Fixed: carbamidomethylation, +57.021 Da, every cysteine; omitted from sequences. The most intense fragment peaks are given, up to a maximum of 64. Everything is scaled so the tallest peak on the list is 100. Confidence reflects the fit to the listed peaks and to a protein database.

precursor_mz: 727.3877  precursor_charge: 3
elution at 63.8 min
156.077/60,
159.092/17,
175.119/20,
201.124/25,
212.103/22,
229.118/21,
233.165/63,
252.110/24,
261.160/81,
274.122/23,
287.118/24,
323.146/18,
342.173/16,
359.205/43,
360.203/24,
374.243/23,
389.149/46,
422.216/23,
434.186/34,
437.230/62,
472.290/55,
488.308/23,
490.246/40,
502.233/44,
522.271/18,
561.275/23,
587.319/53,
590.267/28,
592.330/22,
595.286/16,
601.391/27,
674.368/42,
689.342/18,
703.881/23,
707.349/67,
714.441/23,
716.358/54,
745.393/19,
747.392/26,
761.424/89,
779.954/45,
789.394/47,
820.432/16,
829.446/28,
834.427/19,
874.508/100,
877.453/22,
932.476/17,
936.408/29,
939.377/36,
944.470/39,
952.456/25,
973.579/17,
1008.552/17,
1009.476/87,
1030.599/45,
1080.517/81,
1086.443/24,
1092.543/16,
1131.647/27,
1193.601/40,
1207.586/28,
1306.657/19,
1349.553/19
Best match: IWHPNVSSQTGVICLDILK (prob. 99%)
Elemental formula: C98H158N26O28S | Calculated monoisotopic mass: 2179.1460 Da | Precursor error: -2.1 ppm | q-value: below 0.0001 | Precursor neutral mass: 2179.141 Da
Assignments:
156.077/60 n/a,
159.092/17 W immonium,
175.119/20 n/a,
201.124/25 n/a,
212.103/22 n/a,
229.118/21 n/a,
233.165/63 n/a,
252.110/24 n/a,
261.160/81 n/a,
274.122/23 n/a,
287.118/24 n/a,
323.146/18 n/a,
342.173/16 n/a,
359.205/43 n/a,
360.203/24 n/a,
374.243/23 n/a,
389.149/46 int(CLD),
422.216/23 n/a,
434.186/34 n/a,
437.230/62 b3,
472.290/55 n/a,
488.308/23 y4,
490.246/40 n/a,
502.233/44 int(ICLD),
522.271/18 n/a,
561.275/23 n/a,
587.319/53 n/a,
590.267/28 n/a,
592.330/22 n/a,
595.286/16 b11-H2O^2,
601.391/27 y5,
674.368/42 n/a,
689.342/18 n/a,
703.881/23 n/a,
707.349/67 n/a,
714.441/23 n/a,
716.358/54 n/a,
745.393/19 n/a,
747.392/26 b6,
761.424/89 y6,
779.954/45 n/a,
789.394/47 n/a,
820.432/16 n/a,
829.446/28 n/a,
834.427/19 b7,
874.508/100 y7,
877.453/22 n/a,
932.476/17 n/a,
936.408/29 n/a,
939.377/36 n/a,
944.470/39 n/a,
952.456/25 n/a,
973.579/17 y8,
1008.552/17 n/a,
1009.476/87 n/a,
1030.599/45 y9,
1080.517/81 n/a,
1086.443/24 n/a,
1092.543/16 n/a,
1131.647/27 y10,
1193.601/40 n/a,
1207.586/28 b11,
1306.657/19 b12,
1349.553/19 n/a
Probably co-isolated: GAEHGIDSDGFFDLEDLPSR [z=3] - y1 at 175.119, y3 at 359.205, y4 at 472.290, y5 at 587.319, y6 at 716.358, y7 at 829.446, b10 at 939.377, y8 at 944.470

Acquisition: Digested with trypsin. The experiment used HCD for fragmentation.